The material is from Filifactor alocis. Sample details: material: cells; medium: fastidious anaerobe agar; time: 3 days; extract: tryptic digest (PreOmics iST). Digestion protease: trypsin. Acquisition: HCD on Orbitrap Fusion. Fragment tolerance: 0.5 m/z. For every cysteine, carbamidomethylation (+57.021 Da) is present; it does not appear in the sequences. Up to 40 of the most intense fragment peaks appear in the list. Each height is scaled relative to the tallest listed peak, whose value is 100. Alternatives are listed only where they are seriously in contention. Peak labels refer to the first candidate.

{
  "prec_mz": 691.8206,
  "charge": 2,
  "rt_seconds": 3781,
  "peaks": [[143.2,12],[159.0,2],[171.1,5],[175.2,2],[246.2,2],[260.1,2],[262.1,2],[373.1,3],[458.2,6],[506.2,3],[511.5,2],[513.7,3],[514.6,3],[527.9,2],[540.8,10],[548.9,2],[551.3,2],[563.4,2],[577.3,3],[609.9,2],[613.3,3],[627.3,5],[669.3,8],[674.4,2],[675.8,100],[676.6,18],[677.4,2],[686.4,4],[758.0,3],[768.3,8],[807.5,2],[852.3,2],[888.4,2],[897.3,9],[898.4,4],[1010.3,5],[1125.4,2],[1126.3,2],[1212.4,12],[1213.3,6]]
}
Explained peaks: 262.1 is y2 +DK, 506.2 is y4 +DE, 669.3 is y5 +Y, 768.3 is y6 +V, 897.3 is y7 +E, 1010.3 is y8 +L, 1125.4 is y9 +D, 563.4 is y9++, 1212.4 is y10 +S, 171.1 is b2 +GI, 143.2 is a2, 458.2 is a5, 686.4 is a7, 898.4 is y7 M+1, 1213.3 is y10 M+1
Assignment: GISDLEVYDEDK
Certainty: 99%
Other contenders: none
Modified residues: none | Elemental formula: C59H91N13O25 | Monoisotopic mass: 1381.6249 Da | Error: +1.3 ppm | Source protein: DNA polymerase I (polA, D6GPI6) | Residues: 152-163 | Taxon: Filifactor alocis | Precursor neutral mass: 1381.627 Da | Order not fixed by the main ion series: G1-I2, D9-E10, D11-K12